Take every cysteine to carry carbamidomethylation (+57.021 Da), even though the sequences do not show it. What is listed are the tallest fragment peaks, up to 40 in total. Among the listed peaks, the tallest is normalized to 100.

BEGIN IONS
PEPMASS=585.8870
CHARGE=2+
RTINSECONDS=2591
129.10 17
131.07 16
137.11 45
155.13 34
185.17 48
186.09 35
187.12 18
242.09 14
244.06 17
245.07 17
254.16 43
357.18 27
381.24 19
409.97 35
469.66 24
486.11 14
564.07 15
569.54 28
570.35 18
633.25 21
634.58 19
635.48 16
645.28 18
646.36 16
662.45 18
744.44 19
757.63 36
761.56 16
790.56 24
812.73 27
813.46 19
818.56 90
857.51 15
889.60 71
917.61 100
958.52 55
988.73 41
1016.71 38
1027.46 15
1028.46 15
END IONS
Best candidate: TLR(+10)PALVGVVK(+8) [99%]
Modified residues: a heavy SILAC label on R3 and a heavy SILAC label on K11; Elemental formula: C41[13C]12H97N9[15N]6O13; Mass error: -1.7 ppm; Bonds covered: 6 of 10; Neutral mass: 1169.759 Da; Order taken from the database: T1-R3, P4-L6
Peaks accounted for: 155.13 = y1 +K(+8), 254.16 = y2 +V, 790.56 = y8, 381.24 = b3 +TLR(+10), 662.45 = b6 +PAL, 761.56 = b7 +V, 818.56 = b8 +G, 409.97 = b8 2+, 917.61 = b9 +V, 1016.71 = b10 +V, 137.11 = y1-H2O, 744.44 = b7-NH3

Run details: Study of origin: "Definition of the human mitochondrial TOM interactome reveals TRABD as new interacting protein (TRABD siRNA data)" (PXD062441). Organism(s): Homo sapiens. SILAC-labelled HEK293 Flp-In T-REx cells, siRNA knockdown for 72 h, equal lysate amounts mixed, urea lysis, reduction/alkylation, tryptic in-solution digestion; Vanquish Neo UHPLC coupled to Orbitrap Ascend Tribrid. Sample details: strain: HEK293 Flp-In T-REx; material: whole cell lysate; medium: SILAC DMEM high glucose with 10% dialyzed FBS; time: 72 h after siRNA transfection; silac mix: TRABD siRNA versus non-targeting siRNA. Digestion was done with trypsin. Tandem mass spectra were obtained on Orbitrap Ascend by means of HCD fragmentation. Fragment m/z values are accurate only to about 0.5.